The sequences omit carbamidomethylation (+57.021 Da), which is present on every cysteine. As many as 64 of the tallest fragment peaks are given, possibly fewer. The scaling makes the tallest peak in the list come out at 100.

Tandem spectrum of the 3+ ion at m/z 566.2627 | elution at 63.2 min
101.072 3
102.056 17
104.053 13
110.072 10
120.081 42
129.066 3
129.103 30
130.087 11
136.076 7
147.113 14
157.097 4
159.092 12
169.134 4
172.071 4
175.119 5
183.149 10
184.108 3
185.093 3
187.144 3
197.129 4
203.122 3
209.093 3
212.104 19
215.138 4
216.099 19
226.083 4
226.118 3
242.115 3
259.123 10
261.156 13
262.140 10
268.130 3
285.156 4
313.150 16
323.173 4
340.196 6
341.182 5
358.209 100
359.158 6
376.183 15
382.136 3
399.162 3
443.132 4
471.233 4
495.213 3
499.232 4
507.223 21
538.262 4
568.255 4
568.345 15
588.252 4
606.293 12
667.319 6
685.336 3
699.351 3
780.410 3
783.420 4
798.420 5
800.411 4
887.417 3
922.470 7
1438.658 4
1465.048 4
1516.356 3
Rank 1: IGDNGMLENFVMNDK
How sure: 0.90
Mods: none | Molecular formula: C71H113N19O25S2 | Monoisotopic mass: 1695.7596 Da | Precursor error: +3.9 ppm | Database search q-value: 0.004 | Observed mass: 1695.766 Da
Assigned peaks: 102.056 is imm(E), 104.053 is imm(M), 120.081 is imm(F), 129.103 is y1-H2O, 130.087 is y1-NH3, 147.113 is y1, 262.140 is y2, 268.130 is b3-H2O, 359.158 is y3-NH3, 376.183 is y3, 507.223 is y4, 588.252 is b6, 606.293 is y5
Likely interfering peptide: VPSGAWSLITNPIPNK [z=3] - 197.129 is b2, 261.156 is y2, 341.182 is b4, 358.209 is y3, 568.345 is y5, 685.336 is b7, 798.420 is b8

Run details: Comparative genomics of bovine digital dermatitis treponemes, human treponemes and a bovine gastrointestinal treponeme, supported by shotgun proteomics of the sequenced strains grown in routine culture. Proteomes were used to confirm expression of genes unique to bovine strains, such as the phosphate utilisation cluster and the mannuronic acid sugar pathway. Experimental condition: material: cell pellet. Protease used: trypsin. Data were collected on Q Exactive.